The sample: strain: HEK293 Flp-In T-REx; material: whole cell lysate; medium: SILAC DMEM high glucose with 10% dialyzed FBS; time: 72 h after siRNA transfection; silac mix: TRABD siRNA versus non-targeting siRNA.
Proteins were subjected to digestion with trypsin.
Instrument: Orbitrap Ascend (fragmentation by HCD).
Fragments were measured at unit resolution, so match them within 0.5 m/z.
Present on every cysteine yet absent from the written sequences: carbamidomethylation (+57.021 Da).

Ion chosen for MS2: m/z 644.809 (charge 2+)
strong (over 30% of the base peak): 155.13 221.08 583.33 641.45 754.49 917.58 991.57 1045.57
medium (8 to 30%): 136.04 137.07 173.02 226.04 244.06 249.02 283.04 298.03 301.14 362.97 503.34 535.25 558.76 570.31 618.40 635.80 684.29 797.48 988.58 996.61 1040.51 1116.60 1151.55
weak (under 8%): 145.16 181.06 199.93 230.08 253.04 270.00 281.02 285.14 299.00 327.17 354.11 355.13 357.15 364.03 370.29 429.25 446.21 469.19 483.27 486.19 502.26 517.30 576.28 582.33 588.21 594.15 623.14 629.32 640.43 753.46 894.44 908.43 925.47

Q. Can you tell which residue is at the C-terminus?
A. Residue: lysine (K).

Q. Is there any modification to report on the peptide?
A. Yes. The peptide carries the following: a heavy SILAC label on K11.

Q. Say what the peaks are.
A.
155.13: y1
486.19: y4
583.33: y5
684.29: y6
797.48: y7
925.47: y8
1040.51: y9
249.02: b2
354.11: y3-NH3
469.19: y4-NH3
908.43: y8-NH3
588.21: b5-NH3
1116.60: b10-H2O
221.08: a2
635.80: precursor-H2O²⁺

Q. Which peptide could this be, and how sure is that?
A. TFDQLTPDESK(+8.01)
ID confidence: 99%
Next best: none

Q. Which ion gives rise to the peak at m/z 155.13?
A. m/z 155.13 is identified as y1, representing the last residue (K), charge 1+.

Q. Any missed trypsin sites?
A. None.

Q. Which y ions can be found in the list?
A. y1, y4, y5, y6, y7, y8 and y9.